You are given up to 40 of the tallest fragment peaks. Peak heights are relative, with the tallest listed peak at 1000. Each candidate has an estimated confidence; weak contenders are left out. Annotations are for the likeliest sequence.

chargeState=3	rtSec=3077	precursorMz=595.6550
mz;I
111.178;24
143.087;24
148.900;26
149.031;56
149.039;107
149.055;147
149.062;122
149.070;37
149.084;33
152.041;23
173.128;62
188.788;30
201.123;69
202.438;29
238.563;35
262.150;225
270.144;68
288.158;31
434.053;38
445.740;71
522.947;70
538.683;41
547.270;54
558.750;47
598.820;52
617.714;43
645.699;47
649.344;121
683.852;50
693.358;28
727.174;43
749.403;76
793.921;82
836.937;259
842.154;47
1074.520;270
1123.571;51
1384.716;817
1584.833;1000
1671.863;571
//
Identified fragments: 173.128 a2, 201.123 b2, 262.150 y2, 270.144 b3-H2O, 288.158 b3, 598.820 y10^2+, 649.344 y11^2+, 683.852 y12-H2O^2+, 749.403 y13^2+, 1384.716 y12, 1584.833 y14, 1671.863 y15
First choice: LSSLSTSTFKVTRDSR, 90%
Modified residues: none | Theoretical neutral mass: 1783.9428 Da | Mass error: +0.2 ppm | Matched intensity: 63% | Backbone bonds with an ion: 7 of 15 | Precursor neutral mass: 1783.943 Da

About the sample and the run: The analysed material came from Homo sapiens. Recorded for this sample: strain: CD4.221 HLA-C*03:03 transfectant; material: B cell line cells; treatment: HIV-1 NL4-3 infection; extract: HLA class I-bound peptides (W6/32 immunoprecipitation). Protease treatment was omitted before the peptides were measured. The instrument used was Orbitrap Fusion Lumos.